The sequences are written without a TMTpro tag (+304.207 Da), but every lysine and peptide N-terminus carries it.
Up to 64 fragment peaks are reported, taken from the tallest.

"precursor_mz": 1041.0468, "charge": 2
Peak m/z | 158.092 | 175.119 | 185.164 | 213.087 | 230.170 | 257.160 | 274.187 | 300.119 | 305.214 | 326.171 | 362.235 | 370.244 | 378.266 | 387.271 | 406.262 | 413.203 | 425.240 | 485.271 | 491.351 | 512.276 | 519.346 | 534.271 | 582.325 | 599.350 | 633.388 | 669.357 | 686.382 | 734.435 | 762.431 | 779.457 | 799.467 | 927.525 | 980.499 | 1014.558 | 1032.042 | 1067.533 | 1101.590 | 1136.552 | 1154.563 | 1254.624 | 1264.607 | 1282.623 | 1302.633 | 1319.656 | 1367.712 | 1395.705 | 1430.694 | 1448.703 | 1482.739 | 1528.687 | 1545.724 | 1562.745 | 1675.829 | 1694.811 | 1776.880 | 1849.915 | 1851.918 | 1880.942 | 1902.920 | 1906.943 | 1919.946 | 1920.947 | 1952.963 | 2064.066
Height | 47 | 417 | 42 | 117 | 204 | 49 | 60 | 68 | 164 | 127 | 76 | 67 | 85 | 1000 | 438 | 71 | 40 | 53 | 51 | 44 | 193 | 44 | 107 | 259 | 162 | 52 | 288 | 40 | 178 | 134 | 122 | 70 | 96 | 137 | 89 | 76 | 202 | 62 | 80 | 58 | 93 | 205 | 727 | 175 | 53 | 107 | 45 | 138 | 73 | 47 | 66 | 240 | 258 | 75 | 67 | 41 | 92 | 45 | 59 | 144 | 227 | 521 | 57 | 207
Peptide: TLNEW(+31.99)SSQISPDLVR, highly likely
Modified residues: dioxidation on W5; Formula: C84[13C]7H146N22[15N]2O31; Calculated monoisotopic mass: 2080.0761 Da; Mass error: +1.4 ppm; Share of listed intensity explained: 78%; Bond coverage: 13 of 14; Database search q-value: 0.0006; From protein: Glutamate--cysteine ligase regulatory subunit (Gclm, O09172); Taxon: Mus musculus; Measured neutral mass: 2080.079 Da
Explained peaks: 387.271 (y3), 1302.633 (y11-NH3), 406.262 (b1), 175.119 (y1), 686.382 (y6), 599.350 (y5), 1675.829 (y14), 1562.745 (y13), 1282.623 (b8), 1101.590 (y10), 519.346 (b2), 762.431 (b4), 1319.656 (y11), 305.214 (whole tag), 633.388 (b3), 1448.703 (y12), 1014.558 (y9), 326.171 (internal PDL), 799.467 (y7), 213.087 (internal PD), 1395.705 (b9), 582.325 (y5-NH3), 980.499 (b5), 1264.607 (b8-H2O), 1032.042 (prec-H2O++), 378.266 (a1), 1154.563 (b7), 1067.533 (b6), 1694.811 (b12), 1482.739 (b10), 413.203 (internal ISPD), 927.525 (y8), 300.119 (internal SPD), 370.244 (y3-NH3), 1545.724 (y13-NH3), 1136.552 (b7-H2O), 274.187 (y2), 1254.624 (a8), 1367.712 (a9), 485.271 (y4-NH3), 669.357 (y6-NH3), 491.351 (a2), 257.160 (y2-NH3), 158.092 (y1-NH3), 1430.694 (y12-H2O), 734.435 (a4), 425.240 (internal PDLV)

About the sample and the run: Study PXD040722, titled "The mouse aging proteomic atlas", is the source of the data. Species of origin: Mus musculus. Sample conditions: strain: C57BL/6J; genotype: wild type; mixed in run: ages 6, 15, 24 and 30 months. Proteolysis was carried out with trypsin. Data acquired on Orbitrap Fusion Lumos.